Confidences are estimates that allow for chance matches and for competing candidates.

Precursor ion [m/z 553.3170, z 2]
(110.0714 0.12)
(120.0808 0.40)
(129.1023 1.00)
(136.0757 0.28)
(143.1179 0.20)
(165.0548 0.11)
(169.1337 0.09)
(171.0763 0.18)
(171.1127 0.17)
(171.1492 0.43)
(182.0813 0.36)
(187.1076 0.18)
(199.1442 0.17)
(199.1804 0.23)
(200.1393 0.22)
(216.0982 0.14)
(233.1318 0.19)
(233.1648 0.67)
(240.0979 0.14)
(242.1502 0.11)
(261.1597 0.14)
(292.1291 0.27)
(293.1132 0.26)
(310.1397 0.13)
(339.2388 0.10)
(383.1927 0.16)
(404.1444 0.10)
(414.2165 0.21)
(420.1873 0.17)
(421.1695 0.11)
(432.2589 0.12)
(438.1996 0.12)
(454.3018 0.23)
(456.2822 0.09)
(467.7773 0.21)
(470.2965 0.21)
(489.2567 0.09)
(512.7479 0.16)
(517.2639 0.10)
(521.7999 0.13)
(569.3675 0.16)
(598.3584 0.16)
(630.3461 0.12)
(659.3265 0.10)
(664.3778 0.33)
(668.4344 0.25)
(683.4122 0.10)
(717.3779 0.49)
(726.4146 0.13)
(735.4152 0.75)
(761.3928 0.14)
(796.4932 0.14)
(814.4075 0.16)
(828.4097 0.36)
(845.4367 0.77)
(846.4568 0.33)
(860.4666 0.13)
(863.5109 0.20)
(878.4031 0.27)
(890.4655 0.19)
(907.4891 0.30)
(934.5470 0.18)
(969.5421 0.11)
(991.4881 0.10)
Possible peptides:
* VVKELVQQY (confidence 99%)
PTMs: none
Chemical formula: C51H84N12O15
Calculated mass: 1104.6179 Da
Explained intensity: 25%
Source protein: BRISC and BRCA1-A complex member 2 (BABAM2, Q9NXR7)
Neutral mass: 1104.619 Da
Order taken from the database: K3-E4
Interpreted peaks:
- y1+, 182.0813
- y2+, 310.1397
- y3+, 438.1996
- y7+, 907.4891
- b2+, 199.1442
- b4+, 456.2822
- b5+, 569.3675
- b6+, 668.4344
- b7+, 796.4932
- y2-H2O+, 292.1291
- y2-NH3+, 293.1132
- y3-H2O+, 420.1873
- y3-NH3+, 421.1695
- y7-NH3+, 890.4655
- a2+, 171.1492
- int. VKEL, 470.2965
- immonium Y, 136.0757

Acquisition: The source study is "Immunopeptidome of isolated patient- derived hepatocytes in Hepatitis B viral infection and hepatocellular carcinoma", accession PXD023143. Species sampled: Homo sapiens. Conditions of this sample: extract: HLA-I bound peptides (immunoprecipitation). Peptides analyzed as is, no protease digest. Acquisition: HCD on Orbitrap Fusion Lumos.